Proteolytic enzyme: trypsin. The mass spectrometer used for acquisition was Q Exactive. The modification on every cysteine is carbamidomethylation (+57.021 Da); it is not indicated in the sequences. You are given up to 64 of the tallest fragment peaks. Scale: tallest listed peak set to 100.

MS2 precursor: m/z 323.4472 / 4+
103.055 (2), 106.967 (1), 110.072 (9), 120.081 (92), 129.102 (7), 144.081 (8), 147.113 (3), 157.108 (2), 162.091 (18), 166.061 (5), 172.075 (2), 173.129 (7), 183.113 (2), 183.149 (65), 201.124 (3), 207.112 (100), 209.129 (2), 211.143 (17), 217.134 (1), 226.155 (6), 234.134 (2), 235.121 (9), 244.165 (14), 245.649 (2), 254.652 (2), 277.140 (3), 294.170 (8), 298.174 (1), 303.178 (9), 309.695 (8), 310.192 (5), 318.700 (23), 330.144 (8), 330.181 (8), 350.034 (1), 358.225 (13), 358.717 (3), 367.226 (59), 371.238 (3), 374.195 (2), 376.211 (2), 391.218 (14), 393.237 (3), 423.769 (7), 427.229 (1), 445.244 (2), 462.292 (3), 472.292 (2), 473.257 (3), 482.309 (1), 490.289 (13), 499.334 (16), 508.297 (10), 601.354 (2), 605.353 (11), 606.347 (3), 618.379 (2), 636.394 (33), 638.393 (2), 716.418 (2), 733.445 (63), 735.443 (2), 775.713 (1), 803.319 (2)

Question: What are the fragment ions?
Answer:
147.113: y1
244.165: y2
499.334: y4
636.394: y5
318.700: y5^2+
733.445: y6
367.226: y6^2+
423.769: y7^2+
472.292: y8^2+
201.124: b2
445.244: b4
129.102: y1-H2O
226.155: y2-H2O
482.309: y4-NH3
716.418: y6-NH3
358.717: y6-NH3^2+
183.113: b2-H2O
330.181: b3-H2O
427.229: b4-H2O
173.129: a2
183.149: int(PL-CO)
211.143: int(PL)
391.218: int(PHR)
393.237: int(HRV)
490.289: int(PHRV)
601.354: int(PLPHR)
110.072: immonium H
120.081: immonium F

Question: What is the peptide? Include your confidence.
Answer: LSFPLPHRVPK
Probability correct: 99%

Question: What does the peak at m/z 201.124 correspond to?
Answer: m/z 201.124 is assigned as b2, that is, the first 2 residues (LS), charge 1+.

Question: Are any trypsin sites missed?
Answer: Missed cleavages: 1; C-terminal to R8.